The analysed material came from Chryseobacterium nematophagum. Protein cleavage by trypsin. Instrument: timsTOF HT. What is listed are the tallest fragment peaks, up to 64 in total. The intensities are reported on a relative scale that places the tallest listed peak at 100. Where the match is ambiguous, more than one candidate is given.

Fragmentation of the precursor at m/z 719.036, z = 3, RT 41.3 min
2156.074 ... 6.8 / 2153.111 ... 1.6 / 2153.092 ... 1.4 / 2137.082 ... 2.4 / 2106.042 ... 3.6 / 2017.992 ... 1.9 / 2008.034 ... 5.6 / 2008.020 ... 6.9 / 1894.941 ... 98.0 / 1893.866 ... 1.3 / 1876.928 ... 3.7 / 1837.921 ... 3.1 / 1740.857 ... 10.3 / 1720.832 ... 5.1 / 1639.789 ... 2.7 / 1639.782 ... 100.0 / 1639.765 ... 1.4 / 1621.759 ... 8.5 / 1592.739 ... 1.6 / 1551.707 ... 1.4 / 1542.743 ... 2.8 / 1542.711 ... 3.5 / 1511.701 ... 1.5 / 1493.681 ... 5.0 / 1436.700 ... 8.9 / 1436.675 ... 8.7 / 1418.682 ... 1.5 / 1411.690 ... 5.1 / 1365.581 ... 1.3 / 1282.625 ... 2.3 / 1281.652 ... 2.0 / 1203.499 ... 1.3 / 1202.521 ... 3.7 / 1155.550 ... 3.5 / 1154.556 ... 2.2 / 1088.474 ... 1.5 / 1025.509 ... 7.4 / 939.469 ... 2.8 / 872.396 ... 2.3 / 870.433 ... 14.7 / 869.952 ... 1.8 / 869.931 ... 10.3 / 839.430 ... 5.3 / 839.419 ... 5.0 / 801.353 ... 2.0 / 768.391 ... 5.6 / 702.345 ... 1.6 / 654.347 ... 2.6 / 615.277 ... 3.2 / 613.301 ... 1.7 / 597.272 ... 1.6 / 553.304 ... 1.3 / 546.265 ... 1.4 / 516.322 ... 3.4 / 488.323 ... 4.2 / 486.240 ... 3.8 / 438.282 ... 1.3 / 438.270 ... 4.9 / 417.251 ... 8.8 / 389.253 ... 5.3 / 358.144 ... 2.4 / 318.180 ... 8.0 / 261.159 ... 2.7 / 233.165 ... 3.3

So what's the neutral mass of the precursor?
2154.086 Da, the result of (m/z minus 1.00728) times 3.

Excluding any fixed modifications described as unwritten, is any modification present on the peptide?
No reportable modification.

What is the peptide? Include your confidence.
FIGVVPMEKEWANTDYKK
Conf.: 99%

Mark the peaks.
438.270: y3
553.304: y4
654.347: y5
768.391: y6
839.430: y7
1025.509: y8
1154.556: y9
1411.690: y11
1542.711: y12
1639.782: y13
869.931: y14^2
1837.921: y15
1894.941: y16
2008.020: y17
261.159: b2
318.180: b3
417.251: b4
516.322: b5
1621.759: y13-H2O
1720.832: y14-H2O
1876.928: y16-H2O
939.469: y16-NH3^2
233.165: a2
389.253: a4
488.323: a5
358.144: PME internal
486.240: PMEK internal
870.433: y14^2+i

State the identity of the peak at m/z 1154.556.
The identity of the m/z 1154.556 peak is y9: the last 9 residues (EWANTDYKK), charge 1+.

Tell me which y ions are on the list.
y3, y4, y5, y6, y7, y8, y9, y11, y12, y13, y14, y15, y16 and y17.

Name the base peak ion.
m/z 1639.782 is labelled y13, which refers to the last 13 residues (PMEKEWANTDYKK), charge 1+.